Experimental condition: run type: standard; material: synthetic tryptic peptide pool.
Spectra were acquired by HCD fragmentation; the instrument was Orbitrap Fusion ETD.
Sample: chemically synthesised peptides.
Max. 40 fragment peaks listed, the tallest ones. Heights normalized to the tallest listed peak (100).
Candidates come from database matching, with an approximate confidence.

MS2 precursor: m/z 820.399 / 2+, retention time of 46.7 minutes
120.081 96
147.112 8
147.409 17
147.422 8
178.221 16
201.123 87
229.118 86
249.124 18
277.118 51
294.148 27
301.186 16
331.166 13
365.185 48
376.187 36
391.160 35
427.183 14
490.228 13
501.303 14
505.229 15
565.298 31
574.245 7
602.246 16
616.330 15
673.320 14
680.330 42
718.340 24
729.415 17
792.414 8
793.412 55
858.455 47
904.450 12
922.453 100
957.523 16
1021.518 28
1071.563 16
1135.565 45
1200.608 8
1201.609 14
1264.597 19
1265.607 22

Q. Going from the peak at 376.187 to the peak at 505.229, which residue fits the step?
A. The spacing comes out at 129.042. That corresponds to glutamate (E), residue mass 129.043.

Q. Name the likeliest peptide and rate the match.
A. DLFENVELDSIAM[Oxidation]K
Confidence: 99%

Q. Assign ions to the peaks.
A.
y8: 922.453
imm(F): 120.081
a2: 201.123
b2: 229.118
y7: 793.412
y2-NH3: 277.118
y3: 365.185
y8-CH4SO: 858.455
y10: 1135.565
y6: 680.330
b3: 376.187
int(FEN): 391.160
y5: 565.298
y9: 1021.518
y2: 294.148
b6: 718.340
y11 isotope: 1265.607
y11: 1264.597
y7-CH4SO: 729.415
y3-CH4SO: 301.186
y9-CH4SO: 957.523
b5-NH3: 602.246
y10-CH4SO: 1071.563
b4: 505.229
y6-CH4SO: 616.330
y5-CH4SO: 501.303
int(FENV): 490.228
y8-H2O: 904.450
y11-CH4SO: 1200.608
y1: 147.112

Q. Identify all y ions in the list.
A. y1, y2, y3, y5, y6, y7, y8, y9, y10 and y11.

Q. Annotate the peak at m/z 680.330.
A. Ion: y6. m/z: 680.330. Corresponds to the last 6 residues (DSIAMK), charge 1+.

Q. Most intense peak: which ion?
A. m/z 922.453 is labelled y8, which refers to the last 8 residues (ELDSIAMK), charge 1+.